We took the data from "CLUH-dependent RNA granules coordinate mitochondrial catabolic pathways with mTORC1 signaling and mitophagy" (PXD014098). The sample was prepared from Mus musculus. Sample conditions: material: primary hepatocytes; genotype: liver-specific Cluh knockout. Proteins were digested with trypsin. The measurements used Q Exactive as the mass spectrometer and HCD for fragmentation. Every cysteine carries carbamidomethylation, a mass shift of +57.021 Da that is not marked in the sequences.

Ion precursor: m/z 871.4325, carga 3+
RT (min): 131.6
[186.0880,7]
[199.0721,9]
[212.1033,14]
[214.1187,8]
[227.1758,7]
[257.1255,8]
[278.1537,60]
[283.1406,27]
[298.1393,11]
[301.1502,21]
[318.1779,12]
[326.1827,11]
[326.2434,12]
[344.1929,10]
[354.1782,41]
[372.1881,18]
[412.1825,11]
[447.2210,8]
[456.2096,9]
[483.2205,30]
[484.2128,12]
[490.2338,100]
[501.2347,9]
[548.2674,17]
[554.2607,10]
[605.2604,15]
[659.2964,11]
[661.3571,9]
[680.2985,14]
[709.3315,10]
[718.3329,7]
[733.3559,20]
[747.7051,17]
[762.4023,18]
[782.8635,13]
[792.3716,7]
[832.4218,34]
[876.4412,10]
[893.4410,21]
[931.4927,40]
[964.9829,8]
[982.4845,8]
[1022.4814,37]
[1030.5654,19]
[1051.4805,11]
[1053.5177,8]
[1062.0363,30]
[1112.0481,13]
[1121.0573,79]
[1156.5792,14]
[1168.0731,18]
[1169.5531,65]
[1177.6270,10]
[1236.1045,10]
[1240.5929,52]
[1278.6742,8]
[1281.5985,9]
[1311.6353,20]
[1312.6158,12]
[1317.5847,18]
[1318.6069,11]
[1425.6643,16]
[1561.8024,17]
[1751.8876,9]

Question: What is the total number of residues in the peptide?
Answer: Peptide length = 25 residues.

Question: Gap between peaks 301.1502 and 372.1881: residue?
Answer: Gap of 71.0379 observed, consistent with residue mass 71.0371 for alanine (A).

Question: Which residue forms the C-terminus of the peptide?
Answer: K, that is, lysine.

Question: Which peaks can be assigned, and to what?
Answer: 278.1537 -> y2, 283.1406 -> b4-H2O, 301.1502 -> b4, 344.1929 -> a5, 354.1782 -> b5-H2O, 372.1881 -> b5, 456.2096 -> internal KDPD, 490.2338 -> y4, 605.2604 -> y5, 709.3315 -> b15-H2O++, 718.3329 -> b15++, 733.3559 -> y6, 782.8635 -> b16-H2O++, 832.4218 -> y7, 931.4927 -> y8, 964.9829 -> y16++, 1030.5654 -> y9, 1051.4805 -> b12, 1053.5177 -> b21-NH3++, 1062.0363 -> b21++, 1112.0481 -> y20-H2O++, 1121.0573 -> y20++, 1156.5792 -> y21++, 1168.0731 -> b23++, 1177.6270 -> y10, 1278.6742 -> y11, 1561.8024 -> y13

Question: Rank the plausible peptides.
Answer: AAGTAPSGAHTEPWTFVVVKDPDMK
Probability: 99%
Could also be: none
Likely co-fragmented peptide: ESVNAAFEMTLTEGNK/2 at m/z 870.91, with 318.1779 -> y3, 447.2210 -> y4, 501.2347 -> b5, 548.2674 -> y5, 762.4023 -> y7, 893.4410 -> y8, 1022.4814 -> y9, 1169.5531 -> y10, 1240.5929 -> y11, 1425.6643 -> y13